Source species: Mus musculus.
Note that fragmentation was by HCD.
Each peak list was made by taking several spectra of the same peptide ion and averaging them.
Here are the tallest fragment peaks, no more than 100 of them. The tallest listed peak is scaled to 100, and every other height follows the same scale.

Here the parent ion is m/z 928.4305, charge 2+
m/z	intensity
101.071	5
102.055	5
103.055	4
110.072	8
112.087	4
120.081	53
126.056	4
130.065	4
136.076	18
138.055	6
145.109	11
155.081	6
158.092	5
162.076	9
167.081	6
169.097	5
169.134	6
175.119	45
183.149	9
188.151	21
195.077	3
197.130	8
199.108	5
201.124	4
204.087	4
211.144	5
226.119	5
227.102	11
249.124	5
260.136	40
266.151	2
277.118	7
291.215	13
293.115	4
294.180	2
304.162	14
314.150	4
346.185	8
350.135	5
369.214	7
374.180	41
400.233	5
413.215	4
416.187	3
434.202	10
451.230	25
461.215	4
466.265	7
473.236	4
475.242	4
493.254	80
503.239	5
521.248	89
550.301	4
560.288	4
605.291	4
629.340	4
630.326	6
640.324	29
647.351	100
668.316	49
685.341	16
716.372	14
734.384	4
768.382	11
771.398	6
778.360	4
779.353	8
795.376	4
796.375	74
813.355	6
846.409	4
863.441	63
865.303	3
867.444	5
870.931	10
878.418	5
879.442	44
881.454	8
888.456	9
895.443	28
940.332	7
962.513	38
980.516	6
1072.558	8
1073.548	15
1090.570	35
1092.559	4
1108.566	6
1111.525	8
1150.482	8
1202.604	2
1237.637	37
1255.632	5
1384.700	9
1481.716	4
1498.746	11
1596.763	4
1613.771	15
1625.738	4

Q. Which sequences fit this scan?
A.
- (+144.10)-DNFFQVFS(+79.97)PVFER, probability 0.99

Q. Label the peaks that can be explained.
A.
mz,ion
101.071,imm. Q
102.055,imm. E
112.087,imm. R-NH3
120.081,imm. F
145.109,whole tag
158.092,y1-NH3
169.134,internal PV-CO
175.119,y1
197.130,internal PV
249.124,internal FE-CO
260.136,b1
277.118,internal FE
304.162,y2
346.185,a2
374.180,b2
434.202,y3-NH3
451.230,y3
473.236,internal PVFE
493.254,a3
503.239,b3-H2O
521.248,b3
550.301,y4
629.340,y5-H2O
630.326,y5-NH3
640.324,a4
647.351,y5
668.316,b4
716.372,y6-H3PO4
768.382,a5
778.360,b5-H2O
779.353,b5-NH3
796.375,b5
863.441,y7-H3PO4
867.444,a6
878.418,b6-NH3
879.442,precursor-H3PO4++
895.443,b6
962.513,y8-H3PO4
1090.570,y9-H3PO4
1111.525,b8-H3PO4
1237.637,y10-H3PO4
1384.700,y11-H3PO4
1498.746,y12-H3PO4

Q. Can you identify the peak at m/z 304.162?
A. For m/z 304.162, the assignment is y2: the last 2 residues (ER), charge 1+.

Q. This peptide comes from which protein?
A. DnaJ homolog subfamily C member 2 (Dnajc2, P54103), residues 176 to 188.

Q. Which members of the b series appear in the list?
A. b1, b2, b3, b4, b5 and b6.

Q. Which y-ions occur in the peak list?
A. y1, y2, y3, y4 and y5.